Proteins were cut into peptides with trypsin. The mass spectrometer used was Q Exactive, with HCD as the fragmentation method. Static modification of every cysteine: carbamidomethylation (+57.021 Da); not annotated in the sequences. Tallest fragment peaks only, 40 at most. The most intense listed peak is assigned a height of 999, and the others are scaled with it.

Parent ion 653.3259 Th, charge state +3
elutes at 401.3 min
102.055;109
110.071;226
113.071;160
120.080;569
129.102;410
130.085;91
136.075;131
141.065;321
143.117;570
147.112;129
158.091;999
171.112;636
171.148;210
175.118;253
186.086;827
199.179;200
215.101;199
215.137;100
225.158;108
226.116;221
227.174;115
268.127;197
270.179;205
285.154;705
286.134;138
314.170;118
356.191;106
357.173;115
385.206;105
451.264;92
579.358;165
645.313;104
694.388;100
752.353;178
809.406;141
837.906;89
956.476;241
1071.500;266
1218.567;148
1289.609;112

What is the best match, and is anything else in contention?
NAVAVVDAFDFDDKYLR
Estimated confidence: confident, 99%

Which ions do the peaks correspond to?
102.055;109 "?"
110.071;226 "?"
113.071;160 "?"
120.080;569 "imm. F"
129.102;410 "?"
130.085;91 "?"
136.075;131 "imm. Y"
141.065;321 "?"
143.117;570 "int AV-CO"
147.112;129 "?"
158.091;999 "a2"
171.112;636 "int AV"
171.148;210 "?"
175.118;253 "y1"
186.086;827 "b2"
199.179;200 "?"
215.101;199 "int VD"
215.137;100 "?"
225.158;108 "?"
226.116;221 "?"
227.174;115 "?"
268.127;197 "b3-NH3"
270.179;205 "int VAV"
285.154;705 "b3"
286.134;138 "?"
314.170;118 "int VVD"
356.191;106 "b4"
357.173;115 "?"
385.206;105 "int AVVD"
451.264;92 "y3"
579.358;165 "y4"
645.313;104 "y10²⁺"
694.388;100 "y5"
752.353;178 "y12²⁺"
809.406;141 "y6"
837.906;89 "?"
956.476;241 "y7"
1071.500;266 "y8"
1218.567;148 "y9"
1289.609;112 "y10"

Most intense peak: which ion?
m/z 158.091 is assigned as a2, that is, the first 2 residues (NA), charge 1+, minus CO.